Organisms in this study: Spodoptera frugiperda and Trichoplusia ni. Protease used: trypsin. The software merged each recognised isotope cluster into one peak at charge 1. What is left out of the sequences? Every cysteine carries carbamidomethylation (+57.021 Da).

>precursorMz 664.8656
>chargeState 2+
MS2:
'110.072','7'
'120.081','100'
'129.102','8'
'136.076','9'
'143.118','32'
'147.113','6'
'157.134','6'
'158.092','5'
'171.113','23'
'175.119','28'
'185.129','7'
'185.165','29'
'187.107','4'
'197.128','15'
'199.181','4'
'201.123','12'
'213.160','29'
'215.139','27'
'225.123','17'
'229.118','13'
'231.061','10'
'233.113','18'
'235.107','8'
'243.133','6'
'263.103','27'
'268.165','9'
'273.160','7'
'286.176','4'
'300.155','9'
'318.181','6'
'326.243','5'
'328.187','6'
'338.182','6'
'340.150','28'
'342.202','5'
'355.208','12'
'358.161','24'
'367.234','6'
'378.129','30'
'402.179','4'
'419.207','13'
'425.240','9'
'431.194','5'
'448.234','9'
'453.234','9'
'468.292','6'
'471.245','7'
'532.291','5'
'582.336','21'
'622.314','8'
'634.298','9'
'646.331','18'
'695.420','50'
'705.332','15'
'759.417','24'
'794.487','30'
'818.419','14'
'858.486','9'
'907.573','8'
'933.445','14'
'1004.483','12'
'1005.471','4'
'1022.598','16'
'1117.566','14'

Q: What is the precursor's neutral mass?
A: 1327.717 Da [(m/z − 1.00728) × 2].

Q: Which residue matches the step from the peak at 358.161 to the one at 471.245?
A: With a residue mass of 113.084, leucine or isoleucine (L/I) matches the gap of 113.084.

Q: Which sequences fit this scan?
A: ELDLVINLPM[Oxidation]R (99%)

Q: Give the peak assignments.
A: 695.420 [y6-CH4SO+], 794.487 [y7-CH4SO+], 175.119 [y1+], 340.150 [b3-H2O+], 215.139 [a2+], 358.161 [b3+], 759.417 [y6+], 582.336 [y5-CH4SO+], 646.331 [y5+], 225.123 [b2-H2O+], 1022.598 [y9-CH4SO+], 419.207 [y3+], 355.208 [y3-CH4SO+], 858.486 [y7+], 453.234 [b4-H2O+], 907.573 [y8-CH4SO+], 471.245 [b4+], 243.133 [b2+], 328.187 [int. DLV], 468.292 [y4-CH4SO+], 532.291 [y4+], 326.243 [int. LVI], 158.092 [y1-NH3+], 342.202 [int. LDL], 402.179 [y3-NH3+]